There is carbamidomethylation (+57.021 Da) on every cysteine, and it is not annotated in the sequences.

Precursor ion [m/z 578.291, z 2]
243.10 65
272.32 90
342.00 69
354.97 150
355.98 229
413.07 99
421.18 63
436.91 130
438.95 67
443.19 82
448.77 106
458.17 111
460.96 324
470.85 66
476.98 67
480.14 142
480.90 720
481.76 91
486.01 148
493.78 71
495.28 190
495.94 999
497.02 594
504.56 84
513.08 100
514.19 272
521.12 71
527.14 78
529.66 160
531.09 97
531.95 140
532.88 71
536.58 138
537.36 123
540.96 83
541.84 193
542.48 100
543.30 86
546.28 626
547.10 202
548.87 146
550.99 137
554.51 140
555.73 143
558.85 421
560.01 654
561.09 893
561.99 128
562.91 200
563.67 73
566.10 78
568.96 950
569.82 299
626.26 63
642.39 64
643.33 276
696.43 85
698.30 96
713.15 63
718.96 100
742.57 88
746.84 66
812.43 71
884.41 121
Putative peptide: VANEVEAGNPR
Chance of being right: 95%
Elemental formula: C47H78N16O18; Monoisotopic mass: 1154.5680 Da; Backbone bonds with an ion: 5 of 10; Measured neutral mass: 1154.567 Da; Stretches of unproven order: V1-E4, G8-N9, P10-R11
What each peak is: precursor-H2O^2+ (568.96) | y6 (643.33) | y5 (514.19) | b5-H2O (495.28) | b9 (884.41) | b5 (513.08) | y2 (272.32) | y7 (742.57) | y4 (443.19) | b6 (642.39) | y6-NH3 (626.26) | b7 (713.15)

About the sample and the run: Digestion: trypsin. For these spectra the fragmentation method was CID. Fragment m/z values are accurate only to about 0.5.